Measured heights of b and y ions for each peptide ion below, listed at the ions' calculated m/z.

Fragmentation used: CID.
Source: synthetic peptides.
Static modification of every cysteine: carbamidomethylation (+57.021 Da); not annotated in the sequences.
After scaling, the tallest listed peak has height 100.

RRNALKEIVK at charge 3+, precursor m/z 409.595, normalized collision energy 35
147.113	9	y1
214.130	1	b3++
246.181	3	y2
359.265	4	y3
370.238	7	b6++
400.766	3	y7++
427.252	2	b3
434.759	12	b7++
491.301	20	b8++
540.835	100	b9++

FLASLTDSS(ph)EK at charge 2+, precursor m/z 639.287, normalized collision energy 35
261.160	42	b2
276.155	3	y2
323.110	1	y5++
332.197	17	b3
373.634	2	y6++
419.229	8	b4
443.154	17	y3
509.210	7	y9++
530.186	8	y4
532.313	17	b5
633.361	1	b6
645.213	2	y5
746.260	54	y6
748.388	7	b7
835.420	2	b8
859.344	20	y7
946.377	43	y8
1017.414	100	y9
1130.498	2	y10
1131.461	2	b10

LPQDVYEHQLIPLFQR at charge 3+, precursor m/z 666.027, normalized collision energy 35
211.144	2	b2
330.695	14	y5++
387.237	2	y6++
443.779	1	y7++
450.246	5	y3
454.230	3	b4
491.735	4	b8++
507.808	3	y8++
553.298	3	b5
555.764	41	b9++
563.330	6	y4
576.338	3	y9++
612.306	51	b10++
660.383	100	y5
716.361	1	b6
717.375	2	b12++
722.391	10	y11++
771.925	10	y12++
773.467	21	y6
829.438	19	y13++
845.404	2	b7
847.451	1	b14++
886.551	18	y7
893.468	25	y14++
941.994	12	y15++
982.463	7	b8
1014.609	5	y8
1110.521	3	b9
1223.605	5	b10
1336.690	5	b11